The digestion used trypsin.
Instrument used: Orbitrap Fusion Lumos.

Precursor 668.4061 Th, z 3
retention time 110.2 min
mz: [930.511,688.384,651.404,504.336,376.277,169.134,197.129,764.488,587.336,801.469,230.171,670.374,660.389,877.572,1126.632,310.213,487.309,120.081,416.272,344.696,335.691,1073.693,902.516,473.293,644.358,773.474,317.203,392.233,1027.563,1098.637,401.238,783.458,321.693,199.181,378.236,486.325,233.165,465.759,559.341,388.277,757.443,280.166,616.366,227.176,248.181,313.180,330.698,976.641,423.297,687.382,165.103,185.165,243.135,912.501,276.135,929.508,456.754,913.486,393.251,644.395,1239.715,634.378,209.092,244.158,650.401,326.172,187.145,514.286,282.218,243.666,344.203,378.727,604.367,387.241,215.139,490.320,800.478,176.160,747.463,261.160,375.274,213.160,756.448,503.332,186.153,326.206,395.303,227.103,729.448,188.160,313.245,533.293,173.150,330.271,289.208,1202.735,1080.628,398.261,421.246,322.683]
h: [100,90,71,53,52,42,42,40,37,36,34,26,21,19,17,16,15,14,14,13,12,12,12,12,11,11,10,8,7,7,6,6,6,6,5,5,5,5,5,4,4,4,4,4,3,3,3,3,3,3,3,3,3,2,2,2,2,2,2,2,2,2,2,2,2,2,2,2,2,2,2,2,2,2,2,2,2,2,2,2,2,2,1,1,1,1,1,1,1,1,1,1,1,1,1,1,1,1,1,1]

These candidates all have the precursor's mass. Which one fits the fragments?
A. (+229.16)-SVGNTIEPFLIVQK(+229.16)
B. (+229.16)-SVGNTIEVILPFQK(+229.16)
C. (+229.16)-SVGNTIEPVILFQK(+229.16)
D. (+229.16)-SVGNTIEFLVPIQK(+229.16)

C = (+229.16)-SVGNTIEPVILFQK(+229.16).

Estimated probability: 0.99
Peak assignments:
930.511,b7
688.384,b5
651.404,y3
504.336,y2
376.277,y1
169.134,internal-PV-CO
197.129,internal-PV
764.488,y4
587.336,b4
801.469,b6
230.171,cleaved tag
670.374,b5-H2O
660.389,a5
877.572,y5
1126.632,b9
310.213,internal-PVI
487.309,y2-NH3
120.081,immonium F
416.272,b2
1073.693,y7
902.516,a7
473.293,b3
773.474,a6
317.203,b1
1027.563,b8
1098.637,a9
783.458,b6-H2O
199.181,internal-IL-CO
486.325,y2-H2O
233.165,internal-LF-CO
559.341,a4
388.277,a2
757.443,y11-NH3²⁺
227.176,internal-IL
976.641,y6
423.297,internal-PVIL
185.165,internal-VI-CO
243.135,internal-IE
912.501,b7-H2O
276.135,internal-FQ
913.486,b7-NH3
1239.715,b10
634.378,y3-NH3
209.092,internal-EP-H2O
244.158,y2-NH3²⁺
326.172,internal-EPV
187.145,internal-TI-CO
215.139,internal-TI
747.463,y4-NH3
261.160,internal-LF
213.160,internal-VI
326.206,y3²⁺
227.103,internal-EP
289.208,a1
1202.735,y8
398.261,b2-H2O